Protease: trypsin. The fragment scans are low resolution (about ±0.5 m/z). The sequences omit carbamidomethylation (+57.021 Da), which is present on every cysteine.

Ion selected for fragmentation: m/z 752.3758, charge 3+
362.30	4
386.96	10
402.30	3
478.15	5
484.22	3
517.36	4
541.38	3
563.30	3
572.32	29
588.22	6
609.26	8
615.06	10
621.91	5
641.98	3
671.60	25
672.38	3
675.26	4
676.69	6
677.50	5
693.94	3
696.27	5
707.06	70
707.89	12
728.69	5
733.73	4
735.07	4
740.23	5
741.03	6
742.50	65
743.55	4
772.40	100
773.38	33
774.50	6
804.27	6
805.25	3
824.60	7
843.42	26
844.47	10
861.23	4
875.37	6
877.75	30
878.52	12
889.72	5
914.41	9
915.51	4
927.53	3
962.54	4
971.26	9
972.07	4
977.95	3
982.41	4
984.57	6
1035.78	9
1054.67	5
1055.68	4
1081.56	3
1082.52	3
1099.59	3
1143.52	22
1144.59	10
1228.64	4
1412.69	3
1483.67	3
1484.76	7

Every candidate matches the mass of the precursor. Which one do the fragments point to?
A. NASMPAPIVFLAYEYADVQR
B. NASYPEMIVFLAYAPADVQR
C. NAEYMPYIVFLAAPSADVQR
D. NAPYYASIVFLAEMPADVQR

The answer is C.

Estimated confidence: near certain
Fragment ions: y3 at 402.30, y4 at 517.36, y5 at 588.22, y6 at 675.26, y7 at 772.40, y7 2+ at 386.96, y8 at 843.42, y9 at 914.41, y13 2+ at 693.94, y16 2+ at 889.72, y17 2+ at 971.26, y18 2+ at 1035.78, b4 at 478.15, b5 at 609.26, b8 at 982.41, b9 at 1081.56, b10 at 1228.64, b10 2+ at 615.06, b11 2+ at 671.60, b12 at 1412.69, b12 2+ at 707.06, b13 at 1483.67, b13 2+ at 742.50, b17 2+ at 927.53, y7 M+1 at 773.38, y8 M+1 at 844.47, y9 M+1 at 915.51